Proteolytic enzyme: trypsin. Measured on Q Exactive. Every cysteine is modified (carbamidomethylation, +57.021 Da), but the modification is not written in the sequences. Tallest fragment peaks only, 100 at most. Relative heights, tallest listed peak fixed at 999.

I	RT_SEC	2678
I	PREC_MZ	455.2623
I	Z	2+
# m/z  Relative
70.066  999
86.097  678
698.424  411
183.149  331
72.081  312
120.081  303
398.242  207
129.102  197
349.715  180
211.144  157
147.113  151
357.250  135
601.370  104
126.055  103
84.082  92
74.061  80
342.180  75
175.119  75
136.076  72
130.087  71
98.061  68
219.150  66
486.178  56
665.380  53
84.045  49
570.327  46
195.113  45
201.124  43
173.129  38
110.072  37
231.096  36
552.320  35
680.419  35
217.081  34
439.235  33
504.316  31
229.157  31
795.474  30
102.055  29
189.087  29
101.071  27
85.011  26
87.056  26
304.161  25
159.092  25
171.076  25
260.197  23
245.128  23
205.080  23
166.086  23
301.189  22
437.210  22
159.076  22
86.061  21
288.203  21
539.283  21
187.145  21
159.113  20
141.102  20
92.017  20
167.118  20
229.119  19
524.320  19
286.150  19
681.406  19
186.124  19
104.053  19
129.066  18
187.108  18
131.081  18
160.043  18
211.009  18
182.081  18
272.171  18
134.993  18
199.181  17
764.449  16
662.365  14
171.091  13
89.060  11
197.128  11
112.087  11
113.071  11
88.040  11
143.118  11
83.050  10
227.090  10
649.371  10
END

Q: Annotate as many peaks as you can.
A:
| m/z | ion |
|---|---|
| 147.11 | y1 +K |
| 398.24 | y4 +GPP |
| 570.33 | y6 +TA |
| 698.42 | y7 +K |
| 349.72 | y7 2+ |
| 795.47 | y8 +P |
| 129.10 | y1-H2O |
| 130.09 | y1-NH3 |
| 552.32 | y6-H2O |
| 680.42 | y7-H2O |
| 87.06 | a1 |
| 301.19 | int(KTA) |
| 70.07 | P immonium |
| 74.06 | T immonium |
| 84.08 | K-NH3 immonium |

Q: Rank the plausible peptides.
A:
1. NPKTAGPPK, probability 98%

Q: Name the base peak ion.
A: That peak, m/z 70.066, is P immonium: the immonium ion of proline.

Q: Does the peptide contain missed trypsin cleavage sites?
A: 1, on the C-terminal side of K3.

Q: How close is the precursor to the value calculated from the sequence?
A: Taking 455.2613 as the calculated m/z, the error equals +2.3 ppm.